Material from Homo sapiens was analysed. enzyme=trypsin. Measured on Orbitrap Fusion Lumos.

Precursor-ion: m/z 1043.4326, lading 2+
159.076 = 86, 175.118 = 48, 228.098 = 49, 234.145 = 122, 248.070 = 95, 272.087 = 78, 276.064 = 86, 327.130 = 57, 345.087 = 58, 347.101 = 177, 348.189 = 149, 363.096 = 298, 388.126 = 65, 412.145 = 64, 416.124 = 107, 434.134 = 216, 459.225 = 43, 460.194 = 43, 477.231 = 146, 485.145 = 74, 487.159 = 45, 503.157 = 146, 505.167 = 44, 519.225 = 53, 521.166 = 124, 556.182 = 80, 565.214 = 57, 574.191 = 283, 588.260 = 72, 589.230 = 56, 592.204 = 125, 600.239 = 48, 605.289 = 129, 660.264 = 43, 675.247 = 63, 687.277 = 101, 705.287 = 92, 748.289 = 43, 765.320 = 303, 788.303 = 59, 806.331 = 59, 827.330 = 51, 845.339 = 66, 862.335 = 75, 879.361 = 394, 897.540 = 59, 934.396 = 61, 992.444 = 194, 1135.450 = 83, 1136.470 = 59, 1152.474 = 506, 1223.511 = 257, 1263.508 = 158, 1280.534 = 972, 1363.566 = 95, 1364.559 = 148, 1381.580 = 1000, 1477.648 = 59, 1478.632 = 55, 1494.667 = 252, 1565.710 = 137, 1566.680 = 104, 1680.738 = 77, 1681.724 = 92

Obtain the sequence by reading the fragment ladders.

The precursor is at m/z 1043.4326, its charge is 2+, and its neutral mass is 2084.851 Da.

Starting from water plus a proton (19.018), the y series reads from the C-terminus:
y2 234.145: +215.127 = a gap (could be K + S, in either order)
y3 348.189: +114.044 = N
y4 477.231: +129.042 = E
y5 605.289: +128.058 = Q
y6 765.320: +160.031 = C(+57.02)
y7 879.361: +114.041 = N
y8 992.444: +113.083 = L/I
y9 1152.474: +160.030 = C(+57.02)
y10 1223.511: +71.037 = A
y11 1280.534: +57.023 = G
y12 1381.580: +101.046 = T
y13 1494.667: +113.087 = L/I
y14 1565.710: +71.043 = A
y15 1680.738: +115.028 = D
Remaining mass between the last y ion and MH+: 405.12 = an unresolved gap

The b-ion series, read from the N-terminus, with a start of 1.007 (one proton):
b2 159.076: +158.069 = a gap (could be A + S, or G + T, in either order)
b 521.166: +362.090 = an unresolved gap
b 592.204: +71.038 = A
b 705.287: +113.083 = L/I
b 806.331: +101.044 = T
b 934.396: +128.065 = a gap (could be Q, or A + G, in either order)

The complement of y 1680.738 lies 247.05 from b 159.076: a gap (could be C(+57.02) + S, in either order)

Combined: [gap 158.069][gap 247.05]DALTGAC[Carbamidomethyl]LNC[Carbamidomethyl]QEN[gap 215.127]. These steps give only the mass of each gap. L = Leu or Ile.

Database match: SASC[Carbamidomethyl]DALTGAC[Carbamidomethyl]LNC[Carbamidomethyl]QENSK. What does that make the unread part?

The gap of 158.069 is SA, calculated 158.069.
The gap of 247.05 is SC[Carbamidomethyl], calculated 247.063.
The gap of 215.127 is SK, calculated 215.127.
Its calculated mass is 2084.856 Da, and the precursor gives 2084.851.

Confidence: high, 99%
Peak identities:
m/z 234.145: y2
m/z 348.189: y3
m/z 477.231: y4
m/z 605.289: y5
m/z 765.320: y6
m/z 879.361: y7
m/z 992.444: y8
m/z 1152.474: y9
m/z 1223.511: y10
m/z 1280.534: y11
m/z 1381.580: y12
m/z 1494.667: y13
m/z 1565.710: y14
m/z 1680.738: y15
m/z 159.076: b2
m/z 521.166: b5
m/z 592.204: b6
m/z 705.287: b7
m/z 806.331: b8
m/z 934.396: b10
m/z 459.225: y4-H2O
m/z 588.260: y5-NH3
m/z 748.289: y6-NH3
m/z 862.335: y7-NH3
m/z 1135.450: y9-NH3
m/z 1263.508: y11-NH3
m/z 1363.566: y12-H2O
m/z 1364.559: y12-NH3
m/z 1477.648: y13-NH3
m/z 228.098: b3-H2O
m/z 388.126: b4-H2O
m/z 503.157: b5-H2O
m/z 574.191: b6-H2O
m/z 687.277: b7-H2O
m/z 845.339: b9-H2O
m/z 248.070: internal SC[Carbamidomethyl]
m/z 276.064: internal C[Carbamidomethyl]D
m/z 345.087: internal SC[Carbamidomethyl]D-H2O
m/z 347.101: internal C[Carbamidomethyl]DA
m/z 363.096: internal SC[Carbamidomethyl]D
m/z 434.134: internal ASC[Carbamidomethyl]D